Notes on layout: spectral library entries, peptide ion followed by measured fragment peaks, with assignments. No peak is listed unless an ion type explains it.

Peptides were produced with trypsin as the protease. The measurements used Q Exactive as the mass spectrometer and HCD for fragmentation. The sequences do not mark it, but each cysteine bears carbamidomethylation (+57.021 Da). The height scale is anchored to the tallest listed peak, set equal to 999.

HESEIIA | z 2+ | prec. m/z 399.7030
102.055 <54> = imm. E; 110.072 <999> = imm. H;
203.139 <65> = y2; 239.114 <47> = a2;
249.097 <25> = b2-H2O; 267.109 <190> = b2;
354.142 <31> = b3; 455.190 <34> = a4;
465.176 <74> = b4-H2O; 483.184 <371> = b4;
568.274 <154> = a5; 578.255 <42> = b5-H2O;
596.268 <386> = b5; 709.354 <22> = b6
Match confidence: strong

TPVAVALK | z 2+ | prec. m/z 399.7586
129.103 <536> = y1-H2O; 130.087 <378> = y1-NH3;
147.113 <631> = y1; 171.113 <511> = a2;
199.108 <175> = b2; 242.151 <147> = internal AVA;
260.197 <168> = y2; 268.166 <127> = internal PVA;
298.175 <97> = b3; 331.238 <130> = y3;
341.218 <98> = internal VAVA; 349.235 <999> = y7++;
355.234 <97> = internal AVAL; 430.302 <152> = y4;
438.273 <142> = internal PVAVA; 501.340 <681> = y5;
600.410 <624> = y6; 697.463 <197> = y7
Match confidence: very strong

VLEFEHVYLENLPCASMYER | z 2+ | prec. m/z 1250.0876
110.072 <146> = imm. H; 175.119 <194> = y1;
185.166 <52> = a2; 209.141 <37> = internal HV-CO;
213.160 <103> = b2; 228.134 <37> = internal NL;
237.136 <97> = internal HV; 342.203 <139> = b3;
414.179 <36> = internal FEH; 467.227 <47> = y3;
489.269 <39> = b4; 598.270 <31> = y4;
618.313 <99> = b5; 685.301 <134> = y5;
727.380 <266> = a6; 755.374 <724> = b6;
826.446 <196> = a7; 854.440 <779> = b7;
941.443 <167> = y15++; 989.514 <29> = a8;
1013.420 <811> = y8; 1017.506 <340> = b8;
1079.496 <27> = y17++; 1126.491 <175> = y9;
1130.587 <170> = b9; 1144.013 <32> = y18++;
1240.557 <325> = y10; 1241.571 <372> = precursor-NH3++;
1259.629 <123> = b10; 1260.637 <130> = b10 iso1;
1369.588 <425> = y11; 1373.677 <136> = b11;
1482.673 <405> = y12; 1486.768 <213> = b12;
1645.740 <999> = y13; 1744.813 <389> = y14;
1881.887 <162> = y15
Match confidence: very strong

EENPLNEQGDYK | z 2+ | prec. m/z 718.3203
102.056 <188> = a1; 129.103 <76> = y1-H2O;
130.087 <52> = y1-NH3; 136.076 <31> = imm. Y;
147.112 <125> = y1; 183.149 <196> = internal PL-CO;
211.145 <69> = internal PL; 226.082 <53> = internal EN-H2O;
231.098 <308> = a2; 241.082 <345> = b2-H2O;
244.093 <63> = internal EN; 259.093 <420> = b2;
292.165 <26> = y2-H2O; 310.176 <391> = y2;
325.187 <149> = internal NPL; 355.125 <539> = b3-H2O;
373.137 <141> = b3; 452.180 <145> = b4-H2O;
453.159 <44> = b4-NH3; 454.232 <31> = internal ENPL;
482.225 <226> = y4; 523.743 <82> = y9-NH3++;
532.258 <456> = y9++; 565.266 <53> = b5-H2O;
582.290 <28> = internal PLNEQ; 589.278 <98> = y10++;
593.260 <106> = y5-NH3; 610.285 <195> = y5;
721.315 <62> = y6-H2O; 739.328 <303> = y6;
835.357 <26> = y7-H2O; 836.349 <128> = y7-NH3;
853.369 <766> = y7; 949.422 <28> = y8-NH3;
966.450 <245> = y8; 1063.507 <999> = y9;
1177.550 <217> = y10
Match confidence: very strong

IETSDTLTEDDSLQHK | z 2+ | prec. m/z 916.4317
110.072 <103> = imm. H; 129.103 <50> = y1-H2O;
147.113 <139> = y1; 215.139 <427> = a2;
217.080 <53> = internal DT; 243.134 <751> = b2;
266.162 <62> = y2-H2O; 284.173 <295> = y2;
286.103 <117> = internal TSD-H2O; 304.113 <132> = internal TSD;
344.182 <160> = b3; 395.202 <63> = y3-NH3;
405.161 <62> = internal TSDT; 412.232 <155> = y3;
433.157 <54> = internal ETSD; 518.248 <61> = a5;
528.231 <113> = b5-H2O; 546.240 <103> = b5;
612.351 <204> = y5; 629.280 <254> = b6-H2O;
643.811 <45> = y11++; 647.289 <98> = b6;
727.368 <164> = y6; 742.358 <128> = b7-H2O;
795.370 <232> = y14++; 842.403 <312> = y7;
907.427 <114> = precursor-H2O++; 971.447 <344> = y8;
1054.489 <105> = y9-H2O; 1072.492 <999> = y9;
1167.554 <42> = y10-H2O; 1185.574 <401> = y10;
1286.627 <217> = y11; 1401.653 <137> = y12;
1402.633 <124> = b13-H2O; 1488.679 <228> = y13;
1589.738 <232> = y14
Match confidence: very strong